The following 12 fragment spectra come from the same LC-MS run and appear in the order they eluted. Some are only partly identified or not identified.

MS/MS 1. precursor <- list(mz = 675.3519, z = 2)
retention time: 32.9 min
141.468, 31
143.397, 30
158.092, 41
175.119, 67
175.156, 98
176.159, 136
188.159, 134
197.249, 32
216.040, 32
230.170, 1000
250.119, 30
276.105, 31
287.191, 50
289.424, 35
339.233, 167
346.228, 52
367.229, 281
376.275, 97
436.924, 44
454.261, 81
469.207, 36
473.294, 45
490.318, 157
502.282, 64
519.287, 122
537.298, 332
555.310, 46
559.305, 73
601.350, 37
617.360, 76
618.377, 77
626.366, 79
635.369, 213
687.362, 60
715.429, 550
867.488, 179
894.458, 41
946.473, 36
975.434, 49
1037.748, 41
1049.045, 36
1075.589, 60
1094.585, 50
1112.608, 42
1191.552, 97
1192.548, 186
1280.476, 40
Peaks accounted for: {"376.28": "y(1) +K(tmt)", "490.32": "y(2) +N", "618.38": "y(3) +Q", "715.43": "y(4) +P", "367.23": "b(1) +(tmt)-H", "454.26": "b(2) +S", "473.29": "y(2)-NH3", "601.35": "y(3)-NH3", "537.30": "b(3)-H3PO4", "339.23": "a(1)", "626.37": "prec-H3PO4^2+", "230.17": "cleaved tag"}
Peptide call: (tmt)-HST(ph)PQNK(tmt), 0.98
Formula: C49[13C]8H95N14[15N]2O19P; Explained intensity: 55%

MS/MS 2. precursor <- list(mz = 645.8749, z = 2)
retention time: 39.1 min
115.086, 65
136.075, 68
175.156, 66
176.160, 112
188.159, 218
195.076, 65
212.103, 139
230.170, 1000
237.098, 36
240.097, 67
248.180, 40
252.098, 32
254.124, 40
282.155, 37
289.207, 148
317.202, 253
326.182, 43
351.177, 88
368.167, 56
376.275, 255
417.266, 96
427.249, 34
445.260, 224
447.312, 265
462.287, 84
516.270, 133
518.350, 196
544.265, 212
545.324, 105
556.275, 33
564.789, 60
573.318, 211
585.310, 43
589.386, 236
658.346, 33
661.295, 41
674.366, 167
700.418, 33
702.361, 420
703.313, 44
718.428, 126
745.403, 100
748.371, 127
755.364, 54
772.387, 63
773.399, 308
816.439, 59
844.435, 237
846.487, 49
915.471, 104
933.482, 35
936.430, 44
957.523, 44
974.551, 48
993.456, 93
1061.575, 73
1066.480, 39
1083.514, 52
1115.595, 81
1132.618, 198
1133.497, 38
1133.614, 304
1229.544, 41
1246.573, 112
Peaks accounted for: {"376.28": "y(1) +K(tmt)", "447.31": "y(2) +A", "518.35": "y(3) +A", "589.39": "y(4) +A", "718.43": "y(5) +E", "846.49": "y(6) +Q", "974.55": "y(7) +Q", "317.20": "b(1) +(tmt)-S", "445.26": "b(2) +Q", "573.32": "b(3) +Q", "702.36": "b(4) +E", "773.40": "b(5) +A", "844.44": "b(6) +A", "915.47": "b(7) +A", "700.42": "y(5)-H2O", "957.52": "y(7)-NH3", "427.25": "b(2)-H2O", "289.21": "a(1)", "417.27": "a(2)", "545.32": "a(3)", "674.37": "a(4)", "745.40": "a(5)", "816.44": "a(6)", "230.17": "cleaved tag"}
Peptide call: (tmt)-SQQEAAAK(tmt), 0.99
Formula: C49[13C]8H97N13[15N]2O18; Explained intensity: 60%

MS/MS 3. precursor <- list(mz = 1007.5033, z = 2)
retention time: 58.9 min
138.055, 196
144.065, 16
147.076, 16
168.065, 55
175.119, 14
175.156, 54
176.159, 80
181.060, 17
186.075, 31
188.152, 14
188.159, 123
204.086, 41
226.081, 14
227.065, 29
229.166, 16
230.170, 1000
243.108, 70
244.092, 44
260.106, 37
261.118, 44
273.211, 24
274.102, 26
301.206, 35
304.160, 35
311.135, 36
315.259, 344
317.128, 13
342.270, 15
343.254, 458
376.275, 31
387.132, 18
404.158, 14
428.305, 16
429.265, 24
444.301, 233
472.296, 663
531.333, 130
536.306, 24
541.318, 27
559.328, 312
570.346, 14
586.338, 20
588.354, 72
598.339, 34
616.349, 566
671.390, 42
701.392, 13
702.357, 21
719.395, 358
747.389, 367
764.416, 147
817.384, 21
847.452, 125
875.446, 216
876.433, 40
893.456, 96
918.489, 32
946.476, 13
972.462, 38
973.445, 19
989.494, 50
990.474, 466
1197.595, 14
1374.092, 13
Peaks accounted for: {"376.28": "y(1) +K(tmt)", "343.25": "b(1) +(tmt)-L", "472.30": "b(2) +E", "559.33": "b(3) +S", "616.35": "b(4) +G", "747.39": "b(5) +M", "875.45": "b(6) +Q", "989.49": "b(7) +N", "541.32": "b(3)-H2O", "598.34": "b(4)-H2O", "972.46": "b(7)-NH3", "315.26": "a(1)", "444.30": "a(2)", "531.33": "a(3)", "588.35": "a(4)", "719.40": "a(5)", "847.45": "a(6)", "243.11": "QN internal", "260.11": "MQ internal", "274.10": "ESG internal", "317.13": "GMQ internal", "404.16": "SGMQ internal", "230.17": "cleaved tag"}
Peptide call: (tmt)-LESGMQNMS(ph)IHTK(tmt), 0.50; alternatively (tmt)-LESGMQNMSIHT(ph)K(tmt), 0.45
The doubt is over which residue is modified.

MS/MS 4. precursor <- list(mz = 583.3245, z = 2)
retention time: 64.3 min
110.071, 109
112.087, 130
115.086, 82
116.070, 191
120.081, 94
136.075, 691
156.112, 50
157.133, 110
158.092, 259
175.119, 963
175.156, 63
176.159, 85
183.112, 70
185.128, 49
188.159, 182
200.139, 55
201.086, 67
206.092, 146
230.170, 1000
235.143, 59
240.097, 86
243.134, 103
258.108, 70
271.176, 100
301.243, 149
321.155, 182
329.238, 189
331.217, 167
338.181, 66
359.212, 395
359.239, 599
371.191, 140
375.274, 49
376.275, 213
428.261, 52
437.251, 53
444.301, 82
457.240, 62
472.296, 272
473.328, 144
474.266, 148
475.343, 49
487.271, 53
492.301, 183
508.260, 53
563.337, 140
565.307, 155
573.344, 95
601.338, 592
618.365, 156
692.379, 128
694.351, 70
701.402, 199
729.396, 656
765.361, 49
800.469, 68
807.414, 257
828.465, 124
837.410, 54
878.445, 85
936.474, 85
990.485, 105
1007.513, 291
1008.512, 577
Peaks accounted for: {"175.12": "y(1) +R", "338.18": "y(2) +Y", "437.25": "y(3) +V", "565.31": "y(4) +Q", "694.35": "y(5) +E", "359.21": "b(1) +(tmt)-E", "472.30": "b(2) +I", "601.34": "b(3) +E", "729.40": "b(4) +Q", "828.47": "b(5) +V", "158.09": "y(1)-NH3", "321.16": "y(2)-NH3", "331.22": "a(1)", "444.30": "a(2)", "573.34": "a(3)", "701.40": "a(4)", "800.47": "a(5)", "240.10": "EQ-H2O internal", "243.13": "IE internal", "258.11": "EQ internal", "371.19": "IEQ internal", "112.09": "immonium R-NH3", "136.08": "immonium Y", "230.17": "cleaved tag"}
Peptide call: (tmt)-EIEQVYR, 0.99
Formula: C49[13C]4H85N12[15N]O16; Explained intensity: 55%

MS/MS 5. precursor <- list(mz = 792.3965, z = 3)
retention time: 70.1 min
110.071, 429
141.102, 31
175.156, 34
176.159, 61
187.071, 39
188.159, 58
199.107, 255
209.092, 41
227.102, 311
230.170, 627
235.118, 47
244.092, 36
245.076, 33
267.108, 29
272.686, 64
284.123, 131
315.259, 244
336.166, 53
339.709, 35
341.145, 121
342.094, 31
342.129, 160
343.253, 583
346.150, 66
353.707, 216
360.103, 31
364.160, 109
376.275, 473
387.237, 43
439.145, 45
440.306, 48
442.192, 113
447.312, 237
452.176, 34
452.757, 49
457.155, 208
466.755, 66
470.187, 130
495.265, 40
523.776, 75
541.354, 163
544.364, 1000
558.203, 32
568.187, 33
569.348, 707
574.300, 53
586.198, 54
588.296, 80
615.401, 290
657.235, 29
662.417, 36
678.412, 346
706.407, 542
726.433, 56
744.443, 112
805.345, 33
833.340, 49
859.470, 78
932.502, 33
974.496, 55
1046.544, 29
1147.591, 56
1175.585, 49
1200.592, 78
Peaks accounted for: {"376.28": "y(1) +K(tmt)", "447.31": "y(2) +A", "544.36": "y(3) +P", "272.69": "y(3)^2+", "615.40": "y(4) +A", "744.44": "y(5) +E", "859.47": "y(6) +D", "974.50": "y(7) +D", "1200.59": "y(9) +PE", "343.25": "b(1) +(tmt)-L", "440.31": "b(2) +P", "569.35": "b(3) +E", "706.41": "b(4) +H", "353.71": "b(4)^2+", "932.50": "b(6) +PE", "466.76": "b(6)^2+", "495.27": "b(7)^2+ +G", "1046.54": "b(8) +G", "523.78": "b(8)^2+", "1175.59": "b(9) +E", "588.30": "b(9)^2+", "726.43": "y(5)-H2O", "315.26": "a(1)", "541.35": "a(3)", "678.41": "a(4)", "1147.59": "a(9)", "187.07": "EG internal", "199.11": "PE-CO internal", "209.09": "PE-H2O internal", "227.10": "PE internal", "235.12": "HP internal", "244.09": "EGG internal", "245.08": "ED internal", "267.11": "EH internal", "284.12": "PEG internal", "341.15": "PEGG internal", "342.09": "EDD-H2O internal", "342.13": "PED internal", "346.15": "PEH-H2O internal", "360.10": "EDD internal", "364.16": "PEH internal", "457.16": "PEDD internal", "470.19": "PEGGE internal", "586.20": "PEDDE internal", "657.24": "PEDDEA internal", "110.07": "immonium H", "230.17": "cleaved tag"}
Peptide call: (tmt)-LPEHPEGGEPEDDEAPAK(tmt), 0.99
Formula: C97[13C]8H161N23[15N]2O37; Explained intensity: 92%

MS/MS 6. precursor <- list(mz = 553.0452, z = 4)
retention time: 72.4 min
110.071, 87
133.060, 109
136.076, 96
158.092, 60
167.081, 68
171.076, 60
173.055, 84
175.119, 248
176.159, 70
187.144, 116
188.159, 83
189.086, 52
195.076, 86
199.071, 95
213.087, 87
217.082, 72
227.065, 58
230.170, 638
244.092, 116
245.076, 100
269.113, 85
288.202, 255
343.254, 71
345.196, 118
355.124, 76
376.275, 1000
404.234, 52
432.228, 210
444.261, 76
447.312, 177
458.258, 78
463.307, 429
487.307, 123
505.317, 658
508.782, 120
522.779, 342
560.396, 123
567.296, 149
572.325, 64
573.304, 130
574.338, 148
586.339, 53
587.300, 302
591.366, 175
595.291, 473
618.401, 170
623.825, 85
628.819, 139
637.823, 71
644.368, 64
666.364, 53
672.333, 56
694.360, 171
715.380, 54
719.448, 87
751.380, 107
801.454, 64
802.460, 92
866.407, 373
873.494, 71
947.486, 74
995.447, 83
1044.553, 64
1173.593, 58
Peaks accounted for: {"376.28": "y(1) +K(tmt)", "505.32": "y(2) +E", "618.40": "y(3) +L", "719.45": "y(4) +T", "458.26": "b(6)^2+", "1044.55": "b(7) +E", "522.78": "b(7)^2+", "1173.59": "b(8) +E", "587.30": "b(8)^2+", "637.82": "b(9)^2+ +T", "487.31": "y(2)-H2O", "628.82": "b(9)-H2O^2+", "672.33": "b(10)-H2O^2+", "230.17": "cleaved tag"}
Peptide call: (tmt)-RLEEGTEETSETLEK(tmt), 0.99
Formula: C87[13C]8H159N21[15N]2O36; Explained intensity: 39%

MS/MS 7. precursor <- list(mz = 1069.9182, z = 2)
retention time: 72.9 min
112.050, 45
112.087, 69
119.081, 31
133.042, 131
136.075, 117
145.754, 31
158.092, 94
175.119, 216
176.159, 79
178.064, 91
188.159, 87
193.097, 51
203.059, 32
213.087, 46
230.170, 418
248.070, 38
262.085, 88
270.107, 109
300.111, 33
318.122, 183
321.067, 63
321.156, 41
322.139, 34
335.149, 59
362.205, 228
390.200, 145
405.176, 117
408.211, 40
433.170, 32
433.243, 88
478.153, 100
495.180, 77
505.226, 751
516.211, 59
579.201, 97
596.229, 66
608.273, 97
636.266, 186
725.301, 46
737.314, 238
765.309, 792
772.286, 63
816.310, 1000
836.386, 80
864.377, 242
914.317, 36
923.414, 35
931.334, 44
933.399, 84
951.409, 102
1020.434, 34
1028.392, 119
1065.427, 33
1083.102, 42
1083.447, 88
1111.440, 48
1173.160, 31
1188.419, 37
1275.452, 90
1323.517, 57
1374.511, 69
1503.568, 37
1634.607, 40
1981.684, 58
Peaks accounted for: {"175.12": "y(1) +R", "335.15": "y(2) +C(cam)", "495.18": "y(3) +C(cam)", "596.23": "y(4) +T", "816.31": "y(6) +GY", "931.33": "y(7) +D", "1028.39": "y(8) +P", "1188.42": "y(9) +C(cam)", "1275.45": "y(10) +S", "1374.51": "y(11) +V", "1503.57": "y(12) +E", "1634.61": "y(13) +M", "390.20": "b(1) +(tmt)-C(cam)", "505.23": "b(2) +D", "636.27": "b(3) +M", "765.31": "b(4) +E", "864.38": "b(5) +V", "951.41": "b(6) +S", "1111.44": "b(7) +C(cam)", "1323.52": "b(9) +PD", "158.09": "y(1)-NH3", "318.12": "y(2)-NH3", "478.15": "y(3)-NH3", "579.20": "y(4)-NH3", "914.32": "y(7)-NH3", "933.40": "b(6)-H2O", "362.21": "a(1)", "608.27": "a(3)", "737.31": "a(4)", "836.39": "a(5)", "923.41": "a(6)", "1083.45": "a(7)", "213.09": "PD internal", "248.07": "SC(cam) internal", "262.09": "TC(cam) internal", "270.11": "PDG internal", "321.07": "C(cam)C(cam) internal", "322.14": "GYT internal", "433.17": "PDGY internal", "112.09": "immonium R-NH3", "133.04": "immonium C(cam)", "136.08": "immonium Y", "230.17": "cleaved tag"}
Peptide call: (tmt)-C(cam)DMEVSC(cam)PDGYTC(cam)C(cam)R, 0.99
Formula: C80[13C]4H132N23[15N]O31S5; Explained intensity: 86%

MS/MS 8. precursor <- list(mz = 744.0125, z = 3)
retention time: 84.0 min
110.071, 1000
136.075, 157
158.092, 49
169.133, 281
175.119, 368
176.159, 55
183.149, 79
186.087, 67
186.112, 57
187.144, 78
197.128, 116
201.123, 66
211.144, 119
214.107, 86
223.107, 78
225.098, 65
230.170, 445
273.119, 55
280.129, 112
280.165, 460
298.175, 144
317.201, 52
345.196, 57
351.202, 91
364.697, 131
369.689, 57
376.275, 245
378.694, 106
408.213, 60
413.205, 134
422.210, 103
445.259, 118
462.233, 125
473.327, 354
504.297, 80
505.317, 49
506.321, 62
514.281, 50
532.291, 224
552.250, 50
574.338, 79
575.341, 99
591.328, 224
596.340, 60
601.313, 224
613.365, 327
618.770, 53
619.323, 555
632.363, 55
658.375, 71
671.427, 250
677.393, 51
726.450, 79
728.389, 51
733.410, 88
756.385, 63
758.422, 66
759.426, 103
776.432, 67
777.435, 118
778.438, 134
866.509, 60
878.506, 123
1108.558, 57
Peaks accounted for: {"175.12": "y(1) +R", "613.37": "y(5)", "726.45": "y(6) +L", "317.20": "b(1) +(tmt)-S", "445.26": "b(2) +Q", "532.29": "b(3) +S", "619.32": "b(4) +S", "756.39": "b(5) +H", "378.69": "b(5)^2+", "158.09": "y(1)-NH3", "273.12": "y(2)-NH3", "596.34": "y(5)-NH3", "514.28": "b(3)-H2O", "601.31": "b(4)-H2O", "369.69": "b(5)-H2O^2+", "413.21": "b(6)-H3PO4^2+", "552.25": "b(8)-H3PO4^2+", "504.30": "a(3)", "591.33": "a(4)", "728.39": "a(5)", "183.15": "LP-CO internal", "211.14": "LP internal", "225.10": "SH internal", "110.07": "immonium H", "136.08": "immonium Y", "230.17": "cleaved tag"}
Peptide call: (tmt)-SQSSHS(ph)YDDSTLPLIDR, 0.55; alternatively (tmt)-SQSSHSYDDS(ph)TLPLIDR, 0.20; alternatively (tmt)-SQSSHSY(ph)DDSTLPLIDR, 0.10; alternatively (tmt)-SQSSHSYDDST(ph)LPLIDR, 0.10
The doubt is over which residue is modified.

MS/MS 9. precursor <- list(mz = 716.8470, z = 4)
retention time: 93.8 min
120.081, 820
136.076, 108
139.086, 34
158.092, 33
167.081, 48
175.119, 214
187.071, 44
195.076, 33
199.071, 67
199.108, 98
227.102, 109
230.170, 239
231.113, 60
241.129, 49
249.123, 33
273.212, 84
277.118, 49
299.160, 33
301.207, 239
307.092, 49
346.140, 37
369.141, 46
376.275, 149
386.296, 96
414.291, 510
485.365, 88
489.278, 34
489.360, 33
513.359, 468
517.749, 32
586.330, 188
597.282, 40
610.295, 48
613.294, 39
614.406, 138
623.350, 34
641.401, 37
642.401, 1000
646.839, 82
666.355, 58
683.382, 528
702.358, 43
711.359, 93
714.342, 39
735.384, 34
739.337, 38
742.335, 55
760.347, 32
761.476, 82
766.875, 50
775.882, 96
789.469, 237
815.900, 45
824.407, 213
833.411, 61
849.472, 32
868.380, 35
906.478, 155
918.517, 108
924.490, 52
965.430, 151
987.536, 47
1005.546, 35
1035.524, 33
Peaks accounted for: {"175.12": "y(1) +R", "489.28": "y(4) +SVQ", "586.33": "y(5) +P", "683.38": "y(6) +P", "760.35": "y(13)^2+", "301.21": "b(1) +(tmt)-A", "414.29": "b(2) +L", "513.36": "b(3) +V", "642.40": "b(4) +E", "789.47": "b(5) +F", "918.52": "b(6) +E", "1005.55": "b(7) +S", "158.09": "y(1)-NH3", "666.36": "y(6)-NH3", "906.48": "y(9)-H3PO4", "1035.52": "y(10)-H3PO4", "646.84": "y(12)-H3PO4^2+", "711.36": "y(13)-H3PO4^2+", "775.88": "y(14)-H3PO4^2+", "824.41": "y(15)-H3PO4^2+", "987.54": "b(7)-H2O", "273.21": "a(1)", "386.30": "a(2)", "485.37": "a(3)", "614.41": "a(4)", "761.48": "a(5)", "199.11": "PE-CO internal", "227.10": "PE internal", "249.12": "EF-CO internal", "277.12": "EF internal", "613.29": "PEETR internal", "742.34": "PEETRE internal", "120.08": "immonium F", "230.17": "cleaved tag"}
Peptide call: (tmt)-ALVEFESNPEETREPGS(ph)PPSVQR, 0.85; alternatively (tmt)-ALVEFESNPEET(ph)REPGSPPSVQR, 0.10
The doubt is over which residue is modified.
Formula: C117[13C]4H192N32[15N]O45P; Explained intensity: 80%

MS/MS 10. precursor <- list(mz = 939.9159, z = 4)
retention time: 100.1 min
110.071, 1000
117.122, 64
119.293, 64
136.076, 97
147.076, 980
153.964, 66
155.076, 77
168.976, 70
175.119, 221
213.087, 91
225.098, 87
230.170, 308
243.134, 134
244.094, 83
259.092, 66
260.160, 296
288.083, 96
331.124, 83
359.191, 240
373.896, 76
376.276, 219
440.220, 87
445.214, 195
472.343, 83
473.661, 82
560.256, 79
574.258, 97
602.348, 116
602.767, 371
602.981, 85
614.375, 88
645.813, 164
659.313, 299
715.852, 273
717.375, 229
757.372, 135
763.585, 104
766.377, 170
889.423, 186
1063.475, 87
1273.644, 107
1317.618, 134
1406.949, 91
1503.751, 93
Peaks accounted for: {"147.08": "y(1) +Q", "260.16": "y(2) +L", "602.35": "b(3) +(tmt)-TRD", "717.38": "b(4) +D", "359.19": "b(4)^2+", "889.42": "b(6) +GD", "445.21": "b(6)^2+", "574.26": "b(8)^2+ +EE", "602.77": "b(9)^2+ +G", "1317.62": "b(10) +L", "659.31": "b(10)^2+", "715.85": "b(11)^2+ +L", "766.38": "b(12)^2+ +T", "243.13": "y(2)-NH3", "757.37": "b(5)-NH3", "1063.48": "b(17)-NH3^2+", "225.10": "HS internal", "244.09": "QD internal", "259.09": "EE internal", "288.08": "DDG internal", "331.12": "SQD internal", "110.07": "immonium H", "230.17": "cleaved tag"}
Peptide call: (tmt)-TRDDGDEEGLLTHSEEELEHSQDTDADDGALQ, 0.90
Formula: C148[13C]4H235N42[15N]O68; Explained intensity: 73%

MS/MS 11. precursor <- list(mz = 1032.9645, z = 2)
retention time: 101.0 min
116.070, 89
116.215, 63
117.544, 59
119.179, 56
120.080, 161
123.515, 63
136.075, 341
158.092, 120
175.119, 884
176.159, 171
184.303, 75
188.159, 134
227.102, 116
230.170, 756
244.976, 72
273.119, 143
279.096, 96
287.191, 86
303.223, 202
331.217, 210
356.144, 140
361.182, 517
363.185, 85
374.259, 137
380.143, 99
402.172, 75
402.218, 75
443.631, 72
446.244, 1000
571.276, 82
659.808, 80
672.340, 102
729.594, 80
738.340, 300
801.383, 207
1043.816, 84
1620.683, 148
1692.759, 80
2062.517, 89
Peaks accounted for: {"175.12": "y(1) +R", "361.18": "y(3) +AD", "738.34": "y(6) +YVD", "331.22": "b(1) +(tmt)-T", "446.24": "b(2) +D", "672.34": "b(4) +PE", "801.38": "b(5) +E", "158.09": "y(1)-NH3", "273.12": "y(2)-NH3", "303.22": "a(1)", "227.10": "PE internal", "279.10": "YD internal", "356.14": "PEE internal", "380.14": "TYD internal", "120.08": "immonium F", "136.08": "immonium Y", "230.17": "cleaved tag"}
Peptide call: (tmt)-TDPEEFTYDYVDADR, 0.99
Formula: C88[13C]4H130N19[15N]O34; Explained intensity: 73%

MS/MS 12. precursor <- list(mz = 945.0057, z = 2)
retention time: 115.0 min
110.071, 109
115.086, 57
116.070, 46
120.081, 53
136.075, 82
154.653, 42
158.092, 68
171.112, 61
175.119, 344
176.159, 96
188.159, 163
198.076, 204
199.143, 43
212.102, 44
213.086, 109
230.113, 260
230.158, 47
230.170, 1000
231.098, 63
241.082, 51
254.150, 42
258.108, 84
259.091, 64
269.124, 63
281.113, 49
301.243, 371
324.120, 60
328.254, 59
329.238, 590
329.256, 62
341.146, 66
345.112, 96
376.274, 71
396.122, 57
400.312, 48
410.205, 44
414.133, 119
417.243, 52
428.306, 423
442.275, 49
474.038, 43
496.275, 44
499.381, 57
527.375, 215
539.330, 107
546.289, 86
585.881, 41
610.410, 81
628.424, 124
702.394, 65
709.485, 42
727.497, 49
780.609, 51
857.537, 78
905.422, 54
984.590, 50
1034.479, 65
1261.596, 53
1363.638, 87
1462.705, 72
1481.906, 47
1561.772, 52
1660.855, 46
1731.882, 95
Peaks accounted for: {"175.12": "y(1) +R", "417.24": "y(3) +LE", "546.29": "y(4) +E", "905.42": "y(7) +TEE", "1261.60": "y(10) +VEQ", "329.24": "b(1) +(tmt)-V", "428.31": "b(2) +V", "527.38": "b(3) +V", "628.42": "b(4) +T", "727.50": "b(5) +V", "984.59": "b(7) +EQ", "158.09": "y(1)-NH3", "610.41": "b(4)-H2O", "709.49": "b(5)-H2O", "301.24": "a(1)", "400.31": "a(2)", "499.38": "a(3)", "230.17": "cleaved tag"}
Peptide call: (tmt)-VVVTVEQTEEELER, 0.99
Formula: C78[13C]4H138N19[15N]O30; Explained intensity: 52%

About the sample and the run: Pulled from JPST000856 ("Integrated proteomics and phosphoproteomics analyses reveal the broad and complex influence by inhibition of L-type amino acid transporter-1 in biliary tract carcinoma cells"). Organism of origin: Homo sapiens. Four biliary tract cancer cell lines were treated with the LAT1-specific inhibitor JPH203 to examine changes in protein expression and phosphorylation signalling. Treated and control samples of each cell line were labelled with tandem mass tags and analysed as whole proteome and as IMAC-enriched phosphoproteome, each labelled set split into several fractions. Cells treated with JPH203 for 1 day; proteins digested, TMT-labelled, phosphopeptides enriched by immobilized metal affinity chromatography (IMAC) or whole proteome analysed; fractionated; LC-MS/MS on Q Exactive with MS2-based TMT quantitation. Sample conditions: strain: KKU-213; material: biliary tract cancer cells; extract: whole proteome. The sample was digested using trypsin. Which instrument? Q Exactive.